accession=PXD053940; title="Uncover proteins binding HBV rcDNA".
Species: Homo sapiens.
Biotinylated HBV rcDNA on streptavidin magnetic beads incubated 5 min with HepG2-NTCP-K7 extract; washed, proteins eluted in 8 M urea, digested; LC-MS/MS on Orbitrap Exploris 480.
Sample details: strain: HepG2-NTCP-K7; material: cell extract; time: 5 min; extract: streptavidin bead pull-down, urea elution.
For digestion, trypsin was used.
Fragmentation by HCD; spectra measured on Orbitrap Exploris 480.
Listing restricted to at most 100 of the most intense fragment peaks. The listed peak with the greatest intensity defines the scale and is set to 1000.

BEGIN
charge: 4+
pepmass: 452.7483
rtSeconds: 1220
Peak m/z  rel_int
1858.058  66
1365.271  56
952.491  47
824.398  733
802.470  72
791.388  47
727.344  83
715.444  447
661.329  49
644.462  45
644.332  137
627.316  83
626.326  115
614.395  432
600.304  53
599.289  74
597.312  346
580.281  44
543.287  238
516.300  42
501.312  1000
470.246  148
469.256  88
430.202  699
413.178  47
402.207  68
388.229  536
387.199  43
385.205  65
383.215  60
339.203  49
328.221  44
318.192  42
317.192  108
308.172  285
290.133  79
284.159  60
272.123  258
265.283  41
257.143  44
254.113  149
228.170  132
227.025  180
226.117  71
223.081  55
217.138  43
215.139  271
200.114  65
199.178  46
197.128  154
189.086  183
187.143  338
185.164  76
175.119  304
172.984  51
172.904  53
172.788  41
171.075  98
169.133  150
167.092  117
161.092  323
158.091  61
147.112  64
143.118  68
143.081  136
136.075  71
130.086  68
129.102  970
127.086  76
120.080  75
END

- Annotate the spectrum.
  175.119 is y_1, 383.215 is y_3, 470.246 is y_4, 599.289 is y_5, 727.344 is y_6, 824.398 is y_7, 952.491 is y_8, 200.114 is b_1, 430.202 is b_3, 543.287 is b_4, 644.332 is b_5, 158.091 is y_1-NH3, 413.178 is b_3-NH3, 626.326 is b_5-H2O, 627.316 is b_5-NH3, 402.207 is a_3, 328.221 is int. ITI

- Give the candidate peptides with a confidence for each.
  [Carbamyl]-RTEITIVKPQESAHR [probable, 90%]

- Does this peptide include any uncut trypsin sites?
  1: after R1.

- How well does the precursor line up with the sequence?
  Calculated m/z: 452.7498; error: -3.3 ppm.